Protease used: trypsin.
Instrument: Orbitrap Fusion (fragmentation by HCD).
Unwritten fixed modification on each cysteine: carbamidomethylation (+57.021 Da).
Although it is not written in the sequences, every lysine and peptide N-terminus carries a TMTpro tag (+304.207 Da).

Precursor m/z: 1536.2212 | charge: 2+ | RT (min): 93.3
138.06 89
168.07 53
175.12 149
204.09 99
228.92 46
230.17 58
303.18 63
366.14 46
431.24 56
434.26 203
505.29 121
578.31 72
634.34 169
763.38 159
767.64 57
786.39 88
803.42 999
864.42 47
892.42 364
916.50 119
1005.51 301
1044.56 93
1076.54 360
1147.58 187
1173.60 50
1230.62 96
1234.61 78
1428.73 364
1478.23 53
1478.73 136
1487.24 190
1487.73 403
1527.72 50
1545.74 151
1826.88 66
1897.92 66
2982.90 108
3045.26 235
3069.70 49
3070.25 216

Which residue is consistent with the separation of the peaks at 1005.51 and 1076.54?
It works out to 71.03, which fits alanine (A) (residue mass 71.04).

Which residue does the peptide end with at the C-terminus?
Arginine (R)

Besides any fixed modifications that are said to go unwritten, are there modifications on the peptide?
Yes, as follows: phosphorylation on S13.

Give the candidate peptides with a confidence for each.
1. EAEEELAASGGQS[+79.9663]PTGEQIPQFQQR (0.98)

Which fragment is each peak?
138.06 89 unassigned
168.07 53 unassigned
175.12 149 y1
204.09 99 unassigned
228.92 46 unassigned
230.17 58 unassigned
303.18 63 y2
366.14 46 unassigned
431.24 56 y3
434.26 203 b1
505.29 121 b2
578.31 72 y4
634.34 169 b3
763.38 159 b4
767.64 57 unassigned
786.39 88 y6-NH3
803.42 999 y6
864.42 47 a5
892.42 364 b5
916.50 119 y7
1005.51 301 b6
1044.56 93 y8
1076.54 360 b7
1147.58 187 b8
1173.60 50 y9
1230.62 96 y10
1234.61 78 b9
1428.73 364 y12
1478.23 53 unassigned
1478.73 136 unassigned
1487.24 190 precursor-H3PO4(2+)
1487.73 403 precursor-H3PO4(2+) 13C
1527.72 50 precursor-NH3(2+)
1545.74 151 b13-H3PO4
1826.88 66 y17-H3PO4
1897.92 66 y18-H3PO4
2982.90 108 unassigned
3045.26 235 unassigned
3069.70 49 unassigned
3070.25 216 unassigned

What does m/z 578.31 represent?
The peak at m/z 578.31 belongs to y4, i.e. the last 4 residues (FQQR), charge 1+.

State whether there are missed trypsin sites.
No missed sites.

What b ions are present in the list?
b1, b2, b3, b4, b5, b6, b7, b8 and b9.

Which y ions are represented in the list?
y1, y2, y3, y4, y6, y7, y8, y9, y10 and y12.